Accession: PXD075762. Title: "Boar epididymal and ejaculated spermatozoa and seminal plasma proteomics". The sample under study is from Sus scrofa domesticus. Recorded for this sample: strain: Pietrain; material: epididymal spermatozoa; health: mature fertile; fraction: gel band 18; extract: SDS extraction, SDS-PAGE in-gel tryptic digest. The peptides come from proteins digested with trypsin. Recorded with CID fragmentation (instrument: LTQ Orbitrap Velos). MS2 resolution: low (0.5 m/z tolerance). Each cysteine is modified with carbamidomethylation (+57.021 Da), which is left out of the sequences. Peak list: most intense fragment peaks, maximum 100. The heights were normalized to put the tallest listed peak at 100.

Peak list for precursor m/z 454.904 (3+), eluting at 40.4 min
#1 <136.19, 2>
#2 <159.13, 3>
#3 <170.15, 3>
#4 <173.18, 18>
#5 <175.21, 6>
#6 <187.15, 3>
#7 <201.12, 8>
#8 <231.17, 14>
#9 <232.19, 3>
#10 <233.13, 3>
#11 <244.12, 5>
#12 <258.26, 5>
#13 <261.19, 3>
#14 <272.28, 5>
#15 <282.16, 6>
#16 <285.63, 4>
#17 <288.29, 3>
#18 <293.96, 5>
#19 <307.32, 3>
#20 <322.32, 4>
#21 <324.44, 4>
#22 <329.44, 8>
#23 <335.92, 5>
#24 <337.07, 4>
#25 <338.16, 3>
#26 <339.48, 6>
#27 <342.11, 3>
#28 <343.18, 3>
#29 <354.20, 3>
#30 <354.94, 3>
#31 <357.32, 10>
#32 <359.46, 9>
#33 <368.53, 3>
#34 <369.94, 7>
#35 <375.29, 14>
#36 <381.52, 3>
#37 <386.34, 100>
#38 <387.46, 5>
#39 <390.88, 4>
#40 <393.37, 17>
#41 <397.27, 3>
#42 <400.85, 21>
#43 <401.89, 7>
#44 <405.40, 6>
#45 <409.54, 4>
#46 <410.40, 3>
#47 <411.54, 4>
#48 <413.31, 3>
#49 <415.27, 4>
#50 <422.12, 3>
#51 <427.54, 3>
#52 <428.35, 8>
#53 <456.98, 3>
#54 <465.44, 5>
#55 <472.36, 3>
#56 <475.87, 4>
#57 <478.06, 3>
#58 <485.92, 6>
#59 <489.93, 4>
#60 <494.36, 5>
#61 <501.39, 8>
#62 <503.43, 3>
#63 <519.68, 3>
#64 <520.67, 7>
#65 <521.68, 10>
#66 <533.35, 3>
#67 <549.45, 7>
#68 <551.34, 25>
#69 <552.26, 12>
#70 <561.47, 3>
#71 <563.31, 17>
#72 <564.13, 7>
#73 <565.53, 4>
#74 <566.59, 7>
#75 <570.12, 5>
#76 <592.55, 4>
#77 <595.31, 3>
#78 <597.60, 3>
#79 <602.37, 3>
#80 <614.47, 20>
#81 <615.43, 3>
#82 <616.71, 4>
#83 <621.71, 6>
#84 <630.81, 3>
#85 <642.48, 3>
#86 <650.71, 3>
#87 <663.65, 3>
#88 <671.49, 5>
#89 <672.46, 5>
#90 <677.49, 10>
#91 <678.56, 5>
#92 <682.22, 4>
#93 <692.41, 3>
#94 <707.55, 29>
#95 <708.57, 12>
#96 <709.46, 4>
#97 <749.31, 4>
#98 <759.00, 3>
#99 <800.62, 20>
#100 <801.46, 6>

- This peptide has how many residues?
  12 residues long.

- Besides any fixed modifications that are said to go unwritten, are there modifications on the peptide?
  Yes. To report: oxidation on M11.

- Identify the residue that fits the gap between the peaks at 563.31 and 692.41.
  The separation is 129.10, consistent with glutamate (E) at residue mass 129.04.

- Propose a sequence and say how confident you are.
  RTGWIGELGAM[Oxidation]R - 99%

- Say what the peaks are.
  159.13 = imm. W, 175.21 = y1, 258.26 = b2, 322.32 = y2, 375.29 = y7++ or y3-H2O, 393.37 = y3, 400.85 = b7++, 501.39 = b4, 521.68 = b10++, 563.31 = y5, 564.13 = y5 isotope, 614.47 = b5, 615.43 = b5 isotope, 671.49 = b6, 692.41 = y6, 800.62 = b7, 801.46 = b7 isotope

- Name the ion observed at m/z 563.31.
  Ion: y5. m/z: 563.31. Corresponds to the last 5 residues (LGAMR), charge 1+.